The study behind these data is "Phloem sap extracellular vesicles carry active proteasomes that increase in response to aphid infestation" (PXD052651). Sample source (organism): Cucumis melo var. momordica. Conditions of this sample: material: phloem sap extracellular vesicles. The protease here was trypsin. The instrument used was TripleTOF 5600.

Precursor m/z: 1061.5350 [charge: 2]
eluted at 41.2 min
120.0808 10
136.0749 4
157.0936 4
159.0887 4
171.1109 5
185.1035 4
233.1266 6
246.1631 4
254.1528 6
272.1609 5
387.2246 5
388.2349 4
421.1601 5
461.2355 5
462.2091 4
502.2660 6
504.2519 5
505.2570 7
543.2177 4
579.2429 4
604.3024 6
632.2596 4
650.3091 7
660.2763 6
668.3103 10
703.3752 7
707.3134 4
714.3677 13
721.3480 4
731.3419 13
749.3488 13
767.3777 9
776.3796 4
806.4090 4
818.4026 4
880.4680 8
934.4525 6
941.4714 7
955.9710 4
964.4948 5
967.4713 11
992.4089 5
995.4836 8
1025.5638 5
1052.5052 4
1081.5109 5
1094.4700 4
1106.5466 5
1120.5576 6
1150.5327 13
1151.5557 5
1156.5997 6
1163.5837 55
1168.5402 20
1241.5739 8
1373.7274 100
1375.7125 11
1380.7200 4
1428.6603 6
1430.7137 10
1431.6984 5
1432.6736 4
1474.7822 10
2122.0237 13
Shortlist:
* AVTFGDGTPLPADIVYGC(+57.02)LR, firm
Modifications: carbamidomethylation on C18 | Monoisotopic mass: 2121.0565 Da | Precursor mass error: -0.5 ppm | Share of listed intensity explained: 51% | From protein: Clavaminate synthase-like protein (E5676_scaffold347G00420, A0A5A7V0W2) | Measured neutral mass: 2121.055 Da
Fragment matches: 120.08 Imm-F; 136.07 Imm-Y; 171.11 b_2; 254.15 b_3-H2O; 272.16 b_3; 505.26 y_4; 668.31 y_5; 721.35 a_8; 731.34 b_8-H2O; 749.35 b_8; 767.38 y_6; 880.47 y_7; 941.47 b_10-H2O; 967.47 y_18-H2O++; 995.48 y_8; 1163.58 y_10; 1373.73 y_12; 1474.78 y_13